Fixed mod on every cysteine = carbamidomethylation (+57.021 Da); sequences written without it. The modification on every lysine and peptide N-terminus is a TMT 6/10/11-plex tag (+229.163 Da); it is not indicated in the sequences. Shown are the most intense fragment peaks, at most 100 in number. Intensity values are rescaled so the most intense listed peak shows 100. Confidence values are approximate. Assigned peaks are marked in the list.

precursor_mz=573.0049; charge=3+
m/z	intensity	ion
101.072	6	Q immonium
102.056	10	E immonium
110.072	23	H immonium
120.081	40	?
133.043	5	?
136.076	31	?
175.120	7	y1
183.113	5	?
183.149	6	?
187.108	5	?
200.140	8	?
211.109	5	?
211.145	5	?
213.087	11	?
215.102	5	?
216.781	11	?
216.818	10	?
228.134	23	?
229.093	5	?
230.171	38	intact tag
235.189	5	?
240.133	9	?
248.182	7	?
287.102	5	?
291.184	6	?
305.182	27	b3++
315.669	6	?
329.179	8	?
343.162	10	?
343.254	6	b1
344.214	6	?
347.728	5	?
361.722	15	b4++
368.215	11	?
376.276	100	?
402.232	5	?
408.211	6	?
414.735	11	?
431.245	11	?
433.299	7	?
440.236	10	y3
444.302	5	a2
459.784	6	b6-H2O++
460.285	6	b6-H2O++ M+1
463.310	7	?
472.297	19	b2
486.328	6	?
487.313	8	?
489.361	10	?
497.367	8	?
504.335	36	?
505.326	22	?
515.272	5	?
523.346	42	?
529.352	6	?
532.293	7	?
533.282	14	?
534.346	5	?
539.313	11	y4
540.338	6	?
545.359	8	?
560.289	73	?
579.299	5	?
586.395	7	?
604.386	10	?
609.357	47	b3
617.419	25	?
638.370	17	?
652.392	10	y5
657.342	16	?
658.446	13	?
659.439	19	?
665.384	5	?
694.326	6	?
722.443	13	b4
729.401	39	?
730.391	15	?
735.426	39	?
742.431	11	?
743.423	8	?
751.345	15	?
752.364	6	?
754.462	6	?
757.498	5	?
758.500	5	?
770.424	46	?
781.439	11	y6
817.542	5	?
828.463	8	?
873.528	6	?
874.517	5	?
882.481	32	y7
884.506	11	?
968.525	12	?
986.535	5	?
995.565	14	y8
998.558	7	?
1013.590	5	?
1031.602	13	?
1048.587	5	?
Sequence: LEHLITELVHQR [99%]
Modified residues: only the fixed ones | Calculated monoisotopic mass: 1715.9885 Da | Share of listed intensity explained: 23% | Backbone bonds with an ion: 10 of 11 | Observed mass: 1715.993 Da | Residues the ladder does not order: H10-Q11
Probable co-eluting peptide: NSEPLINLDVNNPDFK (4+), giving y1 376.276, b2 431.245, y2 523.346, b3 560.289, y3 638.370, b4 657.342, y4 735.426, b5 770.424

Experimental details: The sample was obtained from Rattus norvegicus. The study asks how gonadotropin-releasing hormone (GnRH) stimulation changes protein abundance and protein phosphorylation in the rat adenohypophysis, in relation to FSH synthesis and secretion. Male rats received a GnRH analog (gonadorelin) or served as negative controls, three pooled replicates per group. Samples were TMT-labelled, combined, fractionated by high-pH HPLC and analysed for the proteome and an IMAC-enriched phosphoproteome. Sample details: material: adenohypophysis; multiplexed conditions: negative control and GnRH (gonadorelin) treated. The protein sample was treated with trypsin for digestion. Run on Q Exactive HF, fragmented with HCD.